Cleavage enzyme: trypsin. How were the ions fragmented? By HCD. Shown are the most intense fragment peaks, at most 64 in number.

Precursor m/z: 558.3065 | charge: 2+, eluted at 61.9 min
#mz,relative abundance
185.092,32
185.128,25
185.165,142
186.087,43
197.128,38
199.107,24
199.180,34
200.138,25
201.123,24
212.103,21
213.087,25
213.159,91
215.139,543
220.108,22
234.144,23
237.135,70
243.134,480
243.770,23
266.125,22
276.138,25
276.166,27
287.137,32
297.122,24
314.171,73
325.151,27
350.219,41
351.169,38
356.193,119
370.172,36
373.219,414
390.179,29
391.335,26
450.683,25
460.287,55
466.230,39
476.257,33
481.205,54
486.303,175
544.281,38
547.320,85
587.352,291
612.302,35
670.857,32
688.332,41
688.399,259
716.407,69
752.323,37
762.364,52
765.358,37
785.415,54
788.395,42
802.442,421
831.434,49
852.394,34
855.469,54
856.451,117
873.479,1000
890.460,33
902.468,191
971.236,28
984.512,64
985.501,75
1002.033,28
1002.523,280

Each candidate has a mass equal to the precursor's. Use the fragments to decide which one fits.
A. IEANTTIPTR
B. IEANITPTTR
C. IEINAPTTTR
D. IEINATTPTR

A, i.e. IEANTTIPTR. Matches among the b and y ions: 10 for A, 7 for B, 4 for C and 5 for D.

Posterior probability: 0.99
Matched peaks: {"186.087": "int AN", "199.107": "int PT", "215.139": "a2", "243.134": "b2", "276.166": "y2", "287.137": "int ANT", "314.171": "b3", "356.193": "y3-NH3", "373.219": "y3", "486.303": "y4", "587.352": "y5", "612.302": "b6-H2O", "688.399": "y6", "785.415": "y7-NH3", "802.442": "y7", "855.469": "y8-H2O", "856.451": "y8-NH3", "873.479": "y8", "984.512": "y9-H2O", "985.501": "y9-NH3", "1002.523": "y9"}